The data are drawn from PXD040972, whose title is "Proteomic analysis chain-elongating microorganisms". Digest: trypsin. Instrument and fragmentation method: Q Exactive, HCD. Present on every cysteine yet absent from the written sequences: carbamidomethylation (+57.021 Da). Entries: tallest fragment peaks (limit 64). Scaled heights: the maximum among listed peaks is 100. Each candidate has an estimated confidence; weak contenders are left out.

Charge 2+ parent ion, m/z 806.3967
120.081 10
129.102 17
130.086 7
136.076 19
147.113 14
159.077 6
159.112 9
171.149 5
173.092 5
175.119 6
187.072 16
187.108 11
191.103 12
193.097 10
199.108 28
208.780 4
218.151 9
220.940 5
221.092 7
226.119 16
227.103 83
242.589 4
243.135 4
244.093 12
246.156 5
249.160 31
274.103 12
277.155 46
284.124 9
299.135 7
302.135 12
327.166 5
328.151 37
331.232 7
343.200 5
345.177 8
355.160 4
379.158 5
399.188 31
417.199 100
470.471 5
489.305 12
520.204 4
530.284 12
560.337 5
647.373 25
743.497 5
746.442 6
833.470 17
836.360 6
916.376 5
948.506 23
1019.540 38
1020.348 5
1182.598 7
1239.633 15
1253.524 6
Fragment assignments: 129.102 is y1-H2O+ | 130.086 is y1-NH3+ | 136.076 is imm Y | 147.113 is y1+ | 159.112 is a2+ | 187.108 is b2+ | 218.151 is y2+ | 226.119 is b3-H2O+ | 244.093 is int GEG | 274.103 is int SGE | 284.124 is int DSV-H2O | 302.135 is int DSV | 331.232 is y3+ | 343.200 is int ASAL | 345.177 is int SVSA | 355.160 is b4-H2O+ | 489.305 is y5+ | 560.337 is y6+ | 647.373 is y7+ | 746.442 is y8+ | 833.470 is y9+ | 948.506 is y10+ | 1019.540 is y11+ | 1182.598 is y12+ | 1239.633 is y13+
Suggested sequence: VSGEGYADSVSASALAK
Match confidence: firm, 99%
Modified residues: none | Monoisotopic mass: 1610.7788 Da | Error: +0.0 ppm | Explained intensity: 38% | Backbone bonds with an ion: 13 of 16 | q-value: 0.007 | Peptide ends: one end was not made by the enzyme